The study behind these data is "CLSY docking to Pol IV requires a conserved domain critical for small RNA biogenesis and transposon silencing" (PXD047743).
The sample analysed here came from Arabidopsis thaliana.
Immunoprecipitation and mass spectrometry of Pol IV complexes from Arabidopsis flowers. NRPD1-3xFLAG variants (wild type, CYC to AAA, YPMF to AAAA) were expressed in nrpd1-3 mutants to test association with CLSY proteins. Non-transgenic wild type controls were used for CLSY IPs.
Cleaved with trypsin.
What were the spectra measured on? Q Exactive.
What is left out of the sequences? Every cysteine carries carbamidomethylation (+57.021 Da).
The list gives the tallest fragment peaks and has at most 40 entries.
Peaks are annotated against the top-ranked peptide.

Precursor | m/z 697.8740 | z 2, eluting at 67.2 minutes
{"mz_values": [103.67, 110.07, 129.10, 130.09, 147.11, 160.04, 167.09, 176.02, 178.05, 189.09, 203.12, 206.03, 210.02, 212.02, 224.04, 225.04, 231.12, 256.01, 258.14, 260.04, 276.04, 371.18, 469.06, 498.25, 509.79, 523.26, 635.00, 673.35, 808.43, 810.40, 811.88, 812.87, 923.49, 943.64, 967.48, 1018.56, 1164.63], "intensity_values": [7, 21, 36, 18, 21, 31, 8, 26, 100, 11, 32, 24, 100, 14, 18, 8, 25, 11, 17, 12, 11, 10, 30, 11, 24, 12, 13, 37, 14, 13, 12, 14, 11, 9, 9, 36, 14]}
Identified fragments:
- imm H, 110.07
- y1-H2O, 129.10
- y1-NH3, 130.09
- y1, 147.11
- a2, 203.12
- b2, 231.12
- y2-H2O, 258.14
- y6, 673.35
- y7, 810.40
- y8, 923.49
- y10, 1164.63
Candidates, best first:
1) MVLQLHPNSVEK (0.90)
PTMs: none
Chemical formula: C61H103N17O18S
Error: -3.8 ppm
Intensity explained: 30%